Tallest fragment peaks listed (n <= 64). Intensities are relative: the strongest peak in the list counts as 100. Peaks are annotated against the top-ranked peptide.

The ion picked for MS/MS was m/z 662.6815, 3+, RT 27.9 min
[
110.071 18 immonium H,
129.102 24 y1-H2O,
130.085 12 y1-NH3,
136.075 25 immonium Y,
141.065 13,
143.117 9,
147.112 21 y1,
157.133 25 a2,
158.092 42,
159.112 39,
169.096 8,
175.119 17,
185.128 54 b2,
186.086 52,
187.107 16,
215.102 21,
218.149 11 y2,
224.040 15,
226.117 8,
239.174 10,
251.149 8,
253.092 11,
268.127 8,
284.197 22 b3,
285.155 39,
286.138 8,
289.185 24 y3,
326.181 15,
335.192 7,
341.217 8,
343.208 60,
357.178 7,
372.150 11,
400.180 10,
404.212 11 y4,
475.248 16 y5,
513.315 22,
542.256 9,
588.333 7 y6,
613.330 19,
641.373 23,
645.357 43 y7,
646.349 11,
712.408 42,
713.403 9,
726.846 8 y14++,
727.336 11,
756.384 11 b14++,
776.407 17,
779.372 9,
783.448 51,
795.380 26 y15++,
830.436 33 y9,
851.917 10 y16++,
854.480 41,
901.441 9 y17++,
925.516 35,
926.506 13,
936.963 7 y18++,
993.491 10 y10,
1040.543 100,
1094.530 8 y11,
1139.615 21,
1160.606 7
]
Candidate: IAVIHDKDTYGQGLADAAK
Certainty: 0.99
Other possibilities: none
Elemental formula: C87H140N24O29
Calculated monoisotopic mass: 1985.0218 Da
Precursor mass error: +0.4 ppm
Backbone bonds with an ion: 15 of 18
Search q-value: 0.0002
Probable co-eluting peptide: NAVDAAAAQGIPAR (2+, m/z 662.85): y1 = 175.119 | b2 = 186.086 | b3 = 285.155 | y3 = 343.208 | b4 = 400.180 | y5 = 513.315 | b6 = 542.256 | y6 = 641.373 | y7 = 712.408 | y8 = 783.448 | y9 = 854.480 | y10 = 925.516 | y11 = 1040.543 | y12 = 1139.615

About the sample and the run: Proteins were subjected to digestion with trypsin. Instrument of acquisition: Q Exactive HF.